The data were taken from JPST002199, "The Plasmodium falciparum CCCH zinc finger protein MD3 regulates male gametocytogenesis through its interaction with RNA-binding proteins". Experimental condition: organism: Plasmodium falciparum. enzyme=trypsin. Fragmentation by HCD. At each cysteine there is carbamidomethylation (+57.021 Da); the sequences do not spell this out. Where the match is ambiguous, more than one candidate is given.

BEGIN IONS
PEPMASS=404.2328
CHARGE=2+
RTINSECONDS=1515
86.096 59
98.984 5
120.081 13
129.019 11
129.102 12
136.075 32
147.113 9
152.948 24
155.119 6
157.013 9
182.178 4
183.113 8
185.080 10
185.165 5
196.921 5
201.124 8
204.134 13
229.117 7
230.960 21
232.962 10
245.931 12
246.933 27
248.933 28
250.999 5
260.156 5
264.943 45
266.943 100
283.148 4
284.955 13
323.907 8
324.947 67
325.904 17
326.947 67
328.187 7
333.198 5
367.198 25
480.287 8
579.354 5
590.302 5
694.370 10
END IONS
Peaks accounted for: y1 at 147.113 | y2 at 204.134 | y3 at 367.198 | y4 at 480.287 | y5 at 579.354 | y6 at 694.370 | b2 at 229.117 | b3 at 328.187 | y1-H2O at 129.102 | a2 at 201.124 | immonium L/I at 86.096 | immonium Y at 136.075
Candidate: LDVIYGK 99%
Modified residues: none
Calculated mass: 806.4538 Da
Bond coverage: 6 of 6
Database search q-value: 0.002
Observed mass: 806.451 Da
Stretches of unproven order: none